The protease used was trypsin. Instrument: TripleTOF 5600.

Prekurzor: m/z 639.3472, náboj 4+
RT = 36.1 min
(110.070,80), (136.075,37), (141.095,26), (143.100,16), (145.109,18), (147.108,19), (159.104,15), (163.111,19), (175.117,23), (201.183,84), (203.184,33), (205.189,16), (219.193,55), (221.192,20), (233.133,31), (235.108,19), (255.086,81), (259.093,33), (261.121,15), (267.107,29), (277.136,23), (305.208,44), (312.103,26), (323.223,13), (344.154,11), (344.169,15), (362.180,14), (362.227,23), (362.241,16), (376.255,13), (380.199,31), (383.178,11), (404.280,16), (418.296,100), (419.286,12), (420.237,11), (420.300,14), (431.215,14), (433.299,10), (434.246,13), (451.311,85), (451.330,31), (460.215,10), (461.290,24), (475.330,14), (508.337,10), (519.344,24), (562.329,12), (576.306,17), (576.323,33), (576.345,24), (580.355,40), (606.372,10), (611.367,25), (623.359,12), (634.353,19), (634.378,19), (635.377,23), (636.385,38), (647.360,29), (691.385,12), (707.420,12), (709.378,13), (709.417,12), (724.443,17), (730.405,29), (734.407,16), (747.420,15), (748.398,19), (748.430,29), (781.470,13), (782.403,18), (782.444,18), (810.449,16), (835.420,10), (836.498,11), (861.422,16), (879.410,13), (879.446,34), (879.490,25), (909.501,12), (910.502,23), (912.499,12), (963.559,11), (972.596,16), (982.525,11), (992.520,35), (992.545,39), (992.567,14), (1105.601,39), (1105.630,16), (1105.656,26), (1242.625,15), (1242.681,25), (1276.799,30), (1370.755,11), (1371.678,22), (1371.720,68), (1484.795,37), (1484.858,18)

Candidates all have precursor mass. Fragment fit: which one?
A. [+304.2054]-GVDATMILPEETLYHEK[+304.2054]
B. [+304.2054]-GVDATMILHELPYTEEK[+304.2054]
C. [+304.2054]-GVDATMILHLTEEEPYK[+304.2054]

Answer: B
Count of matched b and y ions: 8 for A, 13 for B and 8 for C.

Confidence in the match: 99%
Annotation: 110.070 immonium H, 136.075 immonium Y, 305.208 intact tag, 362.227 b1, 433.299 a2, 451.311 y1, 461.290 b2, 576.323 b3, 580.355 y2, 647.360 b4, 691.385 y3-H2O, 709.417 y3, 730.405 b5-H2O, 748.398 b5, 782.444 b12-H2O++, 810.449 y4, 861.422 b6-H2O, 879.446 b6, 992.545 b7, 1105.630 b8, 1242.681 b9, 1371.720 b10, 1484.795 b11